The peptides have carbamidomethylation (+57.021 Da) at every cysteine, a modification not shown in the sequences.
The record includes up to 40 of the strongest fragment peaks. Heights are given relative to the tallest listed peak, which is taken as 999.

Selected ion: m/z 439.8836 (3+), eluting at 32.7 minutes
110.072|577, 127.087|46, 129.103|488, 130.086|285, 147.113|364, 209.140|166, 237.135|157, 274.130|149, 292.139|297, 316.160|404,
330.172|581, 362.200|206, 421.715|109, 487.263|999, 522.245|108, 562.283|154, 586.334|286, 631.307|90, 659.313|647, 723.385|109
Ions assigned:
y1 +K	147.113
y6	562.283
y7 2+ +P	330.172
b4	522.245
b5 +H	659.313
y1-H2O	129.103
y1-NH3	130.086
internal-HPG	292.139
Imm-H	110.072
Rank 1: MRYAHPGTEGAK [probable]
Mods: none; Elemental formula: C56H88N18O17S; Calculated monoisotopic mass: 1316.6296 Da; Matched intensity: 56%; Backbone bonds with an ion: 4 of 11; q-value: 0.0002; Protein match: Aldehyde dehydrogenase (aldB-I, Q88QE9); Neutral mass: 1316.629 Da; Order not shown by the fragments: M1-A4, G7-A11

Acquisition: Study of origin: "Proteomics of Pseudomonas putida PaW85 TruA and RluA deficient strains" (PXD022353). Sampled organism(s): Pseudomonas putida KT2440. Sample details: strain: PaW85 (KT2440 isogenic); material: whole cells; genotype: wild type; medium: M9 glucose + casamino acids; time: mid-log phase. Proteins were digested with trypsin. The mass spectrometer used for acquisition was LTQ Orbitrap XL.